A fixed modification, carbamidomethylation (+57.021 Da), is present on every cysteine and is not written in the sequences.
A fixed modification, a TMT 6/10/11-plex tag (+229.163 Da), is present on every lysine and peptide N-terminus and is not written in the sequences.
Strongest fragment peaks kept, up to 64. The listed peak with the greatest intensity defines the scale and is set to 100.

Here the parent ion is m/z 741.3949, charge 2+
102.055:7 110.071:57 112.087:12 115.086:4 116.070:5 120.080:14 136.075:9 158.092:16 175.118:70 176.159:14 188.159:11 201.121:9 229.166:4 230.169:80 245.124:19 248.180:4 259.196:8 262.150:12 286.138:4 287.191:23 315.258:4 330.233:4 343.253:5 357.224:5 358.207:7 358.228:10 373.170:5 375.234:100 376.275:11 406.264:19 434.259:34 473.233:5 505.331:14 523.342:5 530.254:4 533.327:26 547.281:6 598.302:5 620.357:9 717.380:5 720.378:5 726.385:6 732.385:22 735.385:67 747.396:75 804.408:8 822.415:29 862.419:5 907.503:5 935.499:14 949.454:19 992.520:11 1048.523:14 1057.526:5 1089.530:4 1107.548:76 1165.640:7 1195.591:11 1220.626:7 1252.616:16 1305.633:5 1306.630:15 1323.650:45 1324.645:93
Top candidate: GFVSDSLGDLSR (99%)
PTMs: only the fixed ones; Precursor error: +1.9 ppm; Share of listed intensity explained: 71%; Bond coverage: 11 of 11; Taxon: Nematostella vectensis; Order not shown by the fragments: none
Annotation:
| m/z | ion |
|---|---|
| 112.087 | immonium R-NH3 |
| 120.080 | immonium F |
| 158.092 | y1-NH3 |
| 175.118 | y1 |
| 201.121 | int SL |
| 230.169 | cleaved tag |
| 245.124 | y2-NH3 |
| 259.196 | a1 |
| 262.150 | y2 |
| 286.138 | int LGD |
| 287.191 | b1 |
| 357.224 | y3-H2O |
| 358.207 | y3-NH3 |
| 373.170 | int DSLG |
| 375.234 | y3 |
| 406.264 | a2 |
| 434.259 | b2 |
| 473.233 | y4-NH3 |
| 505.331 | a3 |
| 530.254 | y5-NH3 |
| 533.327 | b3 |
| 547.281 | y5 |
| 598.302 | y11++ |
| 620.357 | b4 |
| 717.380 | b5-H2O |
| 732.385 | parent-H2O++ |
| 735.385 | b5 |
| 747.396 | y7 |
| 804.408 | b6-H2O |
| 822.415 | b6 |
| 862.419 | y8 |
| 907.503 | a7 |
| 935.499 | b7 |
| 949.454 | y9 |
| 992.520 | b8 |
| 1048.523 | y10 |
| 1089.530 | b9-H2O |
| 1107.548 | b9 |
| 1195.591 | y11 |
| 1220.626 | b10 |

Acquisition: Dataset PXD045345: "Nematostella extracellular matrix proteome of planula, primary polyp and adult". The sample originates from Nematostella vectensis. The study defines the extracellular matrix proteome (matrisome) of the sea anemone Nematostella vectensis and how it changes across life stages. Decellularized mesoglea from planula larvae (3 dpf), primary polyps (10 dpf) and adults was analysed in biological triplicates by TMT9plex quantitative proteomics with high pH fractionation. Enzyme used for proteolysis: trypsin. The experiment used Q Exactive as its mass spectrometer.